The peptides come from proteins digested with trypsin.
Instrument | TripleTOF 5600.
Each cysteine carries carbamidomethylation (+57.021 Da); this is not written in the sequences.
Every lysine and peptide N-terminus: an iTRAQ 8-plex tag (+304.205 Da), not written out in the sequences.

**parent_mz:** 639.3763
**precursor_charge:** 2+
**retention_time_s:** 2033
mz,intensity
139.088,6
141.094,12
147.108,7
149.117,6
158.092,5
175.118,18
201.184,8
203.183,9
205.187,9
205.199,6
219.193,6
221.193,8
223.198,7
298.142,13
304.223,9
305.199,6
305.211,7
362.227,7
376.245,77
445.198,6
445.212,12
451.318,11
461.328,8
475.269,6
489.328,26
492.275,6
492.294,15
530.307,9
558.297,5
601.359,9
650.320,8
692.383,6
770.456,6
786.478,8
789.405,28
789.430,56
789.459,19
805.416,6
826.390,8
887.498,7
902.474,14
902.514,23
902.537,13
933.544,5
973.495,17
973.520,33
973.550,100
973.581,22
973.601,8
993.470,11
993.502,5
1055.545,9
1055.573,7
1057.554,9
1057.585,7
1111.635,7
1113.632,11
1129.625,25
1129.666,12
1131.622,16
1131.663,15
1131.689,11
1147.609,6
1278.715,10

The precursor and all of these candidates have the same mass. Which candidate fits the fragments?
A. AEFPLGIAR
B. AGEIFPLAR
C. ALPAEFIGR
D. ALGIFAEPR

C fits best.

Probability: 0.99
Peaks accounted for: 158.092 is y1-NH3, 175.118 is y1, 298.142 is int. PAE, 305.211 is intact tag, 376.245 is b1, 445.212 is int. PAEF, 475.269 is y4-NH3, 489.328 is b2, 492.294 is y4, 558.297 is int. PAEFI, 692.383 is y6, 786.478 is b5, 789.430 is y7, 902.514 is y8, 933.544 is b6